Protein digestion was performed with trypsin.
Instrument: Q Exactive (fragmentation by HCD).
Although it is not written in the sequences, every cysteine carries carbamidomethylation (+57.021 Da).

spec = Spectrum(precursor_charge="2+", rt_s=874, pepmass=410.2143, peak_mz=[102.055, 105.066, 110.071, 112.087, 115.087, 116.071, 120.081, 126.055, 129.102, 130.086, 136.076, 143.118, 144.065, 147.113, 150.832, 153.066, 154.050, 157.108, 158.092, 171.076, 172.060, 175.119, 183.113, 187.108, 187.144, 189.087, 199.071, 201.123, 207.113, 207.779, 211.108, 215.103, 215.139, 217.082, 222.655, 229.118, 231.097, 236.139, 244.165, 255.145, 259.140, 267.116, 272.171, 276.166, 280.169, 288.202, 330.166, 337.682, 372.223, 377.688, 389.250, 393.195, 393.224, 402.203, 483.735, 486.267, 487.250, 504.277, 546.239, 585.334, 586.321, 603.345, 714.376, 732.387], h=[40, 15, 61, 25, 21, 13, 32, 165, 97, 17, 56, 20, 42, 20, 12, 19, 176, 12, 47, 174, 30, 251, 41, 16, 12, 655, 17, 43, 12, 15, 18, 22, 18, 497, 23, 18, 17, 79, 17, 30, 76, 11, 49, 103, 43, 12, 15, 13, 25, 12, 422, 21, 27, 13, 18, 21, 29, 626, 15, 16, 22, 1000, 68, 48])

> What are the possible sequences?
- SEVDLTR (99%)

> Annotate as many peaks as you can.
imm E 102.055 | imm R-NH3 112.087 | y1-H2O 157.108 | y1-NH3 158.092 | y1 175.119 | internal VD-CO 187.108 | internal LT-CO 187.144 | a2 189.087 | b2-H2O 199.071 | internal EV-CO 201.123 | internal EV-H2O 211.108 | internal VD 215.103 | internal LT 215.139 | b2 217.082 | internal EV 229.118 | y2-NH3 259.140 | y2 276.166 | internal DLT 330.166 | y3-NH3 372.223 | y3 389.250 | y4-H2O 486.267 | y4-NH3 487.250 | y4 504.277 | y5-H2O 585.334 | y5-NH3 586.321 | y5 603.345 | y6-H2O 714.376 | y6 732.387

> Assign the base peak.
m/z 603.345, ion y5, the last 5 residues (VDLTR), charge 1+.

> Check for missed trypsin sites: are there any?
There are none.